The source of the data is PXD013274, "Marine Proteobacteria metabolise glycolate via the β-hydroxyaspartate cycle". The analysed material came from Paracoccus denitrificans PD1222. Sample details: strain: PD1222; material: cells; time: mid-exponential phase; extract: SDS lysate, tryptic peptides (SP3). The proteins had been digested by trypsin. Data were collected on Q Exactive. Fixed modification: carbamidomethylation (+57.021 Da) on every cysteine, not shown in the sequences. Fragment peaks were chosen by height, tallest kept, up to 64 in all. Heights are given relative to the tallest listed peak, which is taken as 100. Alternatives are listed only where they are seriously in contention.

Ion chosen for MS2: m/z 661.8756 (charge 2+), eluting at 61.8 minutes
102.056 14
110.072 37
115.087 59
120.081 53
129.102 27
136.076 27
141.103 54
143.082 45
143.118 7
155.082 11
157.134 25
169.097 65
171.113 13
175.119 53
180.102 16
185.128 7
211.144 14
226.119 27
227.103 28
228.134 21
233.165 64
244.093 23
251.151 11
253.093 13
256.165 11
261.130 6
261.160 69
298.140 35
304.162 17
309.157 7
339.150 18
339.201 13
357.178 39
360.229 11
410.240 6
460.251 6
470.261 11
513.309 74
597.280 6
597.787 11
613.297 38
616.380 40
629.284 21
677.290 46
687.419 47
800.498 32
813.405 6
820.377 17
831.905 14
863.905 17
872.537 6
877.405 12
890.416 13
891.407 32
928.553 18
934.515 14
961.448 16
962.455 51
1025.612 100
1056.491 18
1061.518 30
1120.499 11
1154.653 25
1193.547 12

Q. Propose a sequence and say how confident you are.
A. APEPGALAGTVALR 0.99

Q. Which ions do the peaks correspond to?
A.
imm(E): 102.056
a2: 141.103
b2: 169.097
y1: 175.119
PGA internal: 226.119
b3: 298.140
PGAL internal: 339.201
PGALA internal: 410.240
y11^2: 513.309
y6: 616.380
y7: 687.419
y8: 800.498
y10: 928.553
y11: 1025.612
y12: 1154.653
Looks chimeric with: AALNEIIHDQSLPM(ox)EER/3 at m/z 661.32, with b2 143.082, b3 256.165, y2 304.162, y5 677.290, y7 877.405, y9 1120.499